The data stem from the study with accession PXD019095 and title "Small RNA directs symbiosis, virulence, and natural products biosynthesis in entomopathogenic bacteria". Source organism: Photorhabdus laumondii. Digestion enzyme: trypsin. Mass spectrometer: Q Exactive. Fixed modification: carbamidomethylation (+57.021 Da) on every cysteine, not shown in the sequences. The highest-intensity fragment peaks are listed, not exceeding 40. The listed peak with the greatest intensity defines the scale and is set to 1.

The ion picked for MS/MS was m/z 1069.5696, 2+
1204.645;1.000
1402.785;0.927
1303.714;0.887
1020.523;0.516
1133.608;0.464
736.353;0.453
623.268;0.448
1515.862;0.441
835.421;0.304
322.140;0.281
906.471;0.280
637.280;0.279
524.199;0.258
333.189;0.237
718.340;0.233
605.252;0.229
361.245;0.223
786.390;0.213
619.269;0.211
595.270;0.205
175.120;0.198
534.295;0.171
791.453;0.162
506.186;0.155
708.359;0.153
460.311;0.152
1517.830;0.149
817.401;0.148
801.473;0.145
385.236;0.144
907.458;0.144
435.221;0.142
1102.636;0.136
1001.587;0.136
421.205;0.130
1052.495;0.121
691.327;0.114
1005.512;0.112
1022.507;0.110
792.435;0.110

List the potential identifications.
1. VSDTGYIVVALNDTTEVTIK (confident)

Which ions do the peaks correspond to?
322.14,TGY internal
361.25,y3
435.22,TGYI internal
460.31,y4
595.27,a6
605.25,b6-H2O
623.27,b6
708.36,a7
718.34,b7-H2O
736.35,b7
791.45,y7
835.42,b8
1020.52,y9
1133.61,y10
1204.65,y11
1303.71,y12
1402.79,y13
1515.86,y14

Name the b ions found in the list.
b6, b7 and b8.

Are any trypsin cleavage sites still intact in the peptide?
Count: 0.